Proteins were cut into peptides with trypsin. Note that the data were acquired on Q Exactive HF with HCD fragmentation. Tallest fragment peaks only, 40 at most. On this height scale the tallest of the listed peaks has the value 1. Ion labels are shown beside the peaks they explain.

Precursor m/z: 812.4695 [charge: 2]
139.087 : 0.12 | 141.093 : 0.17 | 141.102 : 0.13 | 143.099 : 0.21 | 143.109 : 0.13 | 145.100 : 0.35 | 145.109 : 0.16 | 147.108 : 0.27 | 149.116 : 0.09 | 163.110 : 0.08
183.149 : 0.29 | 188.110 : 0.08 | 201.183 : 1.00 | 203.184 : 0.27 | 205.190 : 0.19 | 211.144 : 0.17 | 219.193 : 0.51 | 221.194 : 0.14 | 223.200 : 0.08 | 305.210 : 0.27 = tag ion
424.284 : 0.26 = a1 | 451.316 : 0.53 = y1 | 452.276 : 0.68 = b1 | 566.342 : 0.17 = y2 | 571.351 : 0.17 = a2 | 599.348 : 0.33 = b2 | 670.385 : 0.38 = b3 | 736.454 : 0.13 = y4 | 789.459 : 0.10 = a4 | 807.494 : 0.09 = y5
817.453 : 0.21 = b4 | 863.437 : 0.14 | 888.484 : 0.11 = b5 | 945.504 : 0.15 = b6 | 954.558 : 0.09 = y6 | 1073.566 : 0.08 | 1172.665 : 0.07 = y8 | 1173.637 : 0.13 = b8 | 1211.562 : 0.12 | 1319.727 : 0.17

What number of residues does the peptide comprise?
The peptide is 9 residues long.

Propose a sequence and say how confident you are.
{"(itraq8)-FFAFAGIDK(itraq8)": "near certain"}

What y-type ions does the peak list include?
y1, y2, y4, y5, y6 and y8.